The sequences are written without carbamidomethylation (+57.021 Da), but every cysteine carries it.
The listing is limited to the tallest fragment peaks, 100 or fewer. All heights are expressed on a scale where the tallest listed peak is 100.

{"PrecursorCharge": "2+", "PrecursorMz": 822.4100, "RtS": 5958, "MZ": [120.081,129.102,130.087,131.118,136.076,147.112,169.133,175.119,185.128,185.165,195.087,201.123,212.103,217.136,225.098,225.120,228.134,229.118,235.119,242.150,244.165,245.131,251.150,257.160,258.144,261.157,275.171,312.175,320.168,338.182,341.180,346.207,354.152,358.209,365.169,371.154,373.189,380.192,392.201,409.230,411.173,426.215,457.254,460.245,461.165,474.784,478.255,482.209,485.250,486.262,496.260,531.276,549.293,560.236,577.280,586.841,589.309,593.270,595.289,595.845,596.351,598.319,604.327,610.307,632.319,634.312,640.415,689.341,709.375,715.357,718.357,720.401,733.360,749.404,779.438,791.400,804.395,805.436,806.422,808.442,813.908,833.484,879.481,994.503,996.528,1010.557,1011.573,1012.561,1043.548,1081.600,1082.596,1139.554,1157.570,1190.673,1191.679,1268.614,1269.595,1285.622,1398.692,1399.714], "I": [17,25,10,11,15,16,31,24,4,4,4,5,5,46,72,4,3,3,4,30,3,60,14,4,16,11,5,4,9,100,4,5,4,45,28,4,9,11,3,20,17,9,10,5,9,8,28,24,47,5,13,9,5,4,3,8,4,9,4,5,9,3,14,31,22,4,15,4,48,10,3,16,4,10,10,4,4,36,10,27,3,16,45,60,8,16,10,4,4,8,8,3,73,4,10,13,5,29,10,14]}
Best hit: LMLQ(+0.98)YDAVVNSPHR
Match probability: 55%
Other candidates: LMLQYDAVVNSPHR with an M+1 precursor (prob. 40%)
From protein: Solute carrier family 25 member 32 (SLC25A32, Q9H2D1) | Residues: 148-161 | Organism: Homo sapiens | Neutral mass: 1642.805 Da
Ion assignments (top candidate): [(1157.570, "y10"), (245.131, "b2"), (994.503, "y9"), (709.375, "y6"), (217.136, "a2"), (879.481, "y8"), (610.307, "y5"), (478.255, "y4-H2O"), (808.442, "y7"), (175.119, "y1"), (632.319, "b5-H2O"), (409.230, "y3"), (136.076, "Y immonium"), (496.260, "y4"), (1268.614, "y11-H2O"), (1269.595, "y11-NH3"), (312.175, "y2"), (1139.554, "y10-H2O"), (813.908, "precursor-NH3(2+)"), (392.201, "y3-NH3")]

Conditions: Sample source (organism): Homo sapiens. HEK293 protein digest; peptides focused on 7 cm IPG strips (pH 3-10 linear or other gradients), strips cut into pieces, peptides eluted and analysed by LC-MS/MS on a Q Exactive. Sample conditions: run type: fraction series; strain: HEK293; material: cells; dose: 250 µg peptide; fraction: 06. The sample was digested using trypsin. MS2 fragmentation method: HCD.